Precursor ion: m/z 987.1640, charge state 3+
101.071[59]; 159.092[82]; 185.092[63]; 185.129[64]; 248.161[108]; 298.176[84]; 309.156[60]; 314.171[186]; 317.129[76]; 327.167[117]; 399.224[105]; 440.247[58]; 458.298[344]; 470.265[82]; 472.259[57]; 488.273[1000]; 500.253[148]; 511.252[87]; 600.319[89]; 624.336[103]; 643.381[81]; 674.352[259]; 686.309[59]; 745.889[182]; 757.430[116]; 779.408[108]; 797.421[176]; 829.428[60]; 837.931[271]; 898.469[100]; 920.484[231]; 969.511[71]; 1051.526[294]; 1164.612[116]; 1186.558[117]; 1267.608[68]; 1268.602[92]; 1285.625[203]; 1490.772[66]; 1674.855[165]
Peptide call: MGQLGLGNQTDAVPSPTQIMYNGQPITK
Assignment confidence: fairly high
Modified residues: none | Monoisotopic mass: 2958.4579 Da | Precursor mass error: +4.1 ppm | Explained intensity: 54% | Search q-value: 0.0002 | Order taken from the database: M1-Q3, L4-L6, G7-A12, P14-S15, P16-Q18, G23-Q24, P25-I26, T27-K28
Fragment annotation: [(248.16, "y2"), (458.30, "y4"), (643.38, "y6"), (757.43, "y7"), (920.48, "y8"), (1051.53, "y9"), (1164.61, "y10"), (1490.77, "y13"), (745.89, "y13++"), (1674.86, "y15"), (837.93, "y15++"), (317.13, "b3"), (600.32, "b6"), (1186.56, "b12"), (1285.63, "b13"), (1267.61, "b13-H2O"), (1268.60, "b13-NH3"), (185.09, "internal PS"), (309.16, "internal PTQ-H2O"), (327.17, "internal PTQ"), (511.25, "internal PSPTQ"), (624.34, "internal PSPTQI"), (101.07, "imm(Q)")]

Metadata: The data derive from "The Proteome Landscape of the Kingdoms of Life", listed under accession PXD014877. Conditions of this sample: organism: Gallus gallus; fraction: high-pH fraction 7. Proteolysis was carried out with trypsin. For these measurements the instrument was Q Exactive and fragmentation was done by HCD.